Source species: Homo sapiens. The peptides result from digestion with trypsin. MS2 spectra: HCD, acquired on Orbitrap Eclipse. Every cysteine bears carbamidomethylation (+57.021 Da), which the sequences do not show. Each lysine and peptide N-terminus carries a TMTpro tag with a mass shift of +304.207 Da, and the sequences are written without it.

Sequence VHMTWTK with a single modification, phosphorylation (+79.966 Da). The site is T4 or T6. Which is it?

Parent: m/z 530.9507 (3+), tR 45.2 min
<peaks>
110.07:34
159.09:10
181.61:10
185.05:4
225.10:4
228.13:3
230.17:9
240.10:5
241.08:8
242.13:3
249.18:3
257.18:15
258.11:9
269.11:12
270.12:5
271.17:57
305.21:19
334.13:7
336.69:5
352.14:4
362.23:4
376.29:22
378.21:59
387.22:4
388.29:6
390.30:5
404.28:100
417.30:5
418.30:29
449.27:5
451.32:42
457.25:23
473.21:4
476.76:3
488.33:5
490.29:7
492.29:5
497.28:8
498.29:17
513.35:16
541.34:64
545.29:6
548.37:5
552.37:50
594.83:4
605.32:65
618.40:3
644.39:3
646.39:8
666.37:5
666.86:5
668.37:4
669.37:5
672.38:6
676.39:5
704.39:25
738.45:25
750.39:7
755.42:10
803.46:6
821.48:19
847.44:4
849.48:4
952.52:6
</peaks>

Localization to T4 is in line with y2 at 552.37 and y3 at 738.45; localization to T6 is not. Site = T4; peptide = VHMT[Phospho]WTK.

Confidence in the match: confident
Fragment assignments: 404.28 b1 | 541.34 b2 | 378.21 b4-H3PO4²⁺ | 271.17 b2²⁺ | 552.37 y2 | 451.32 y1 | 110.07 immonium H | 738.45 y3 | 376.29 a1 | 305.21 intact tag | 821.48 y4-H3PO4 | 498.29 parent-H3PO4³⁺ | 513.35 a2 | 269.11 internal HM | 159.09 immonium W | 755.42 b4-H3PO4 | 545.29 y6-H3PO4²⁺ | 952.52 y5-H3PO4 | 672.38 b3 | 336.69 b3²⁺ | 644.39 a3 | 476.76 y5-H3PO4²⁺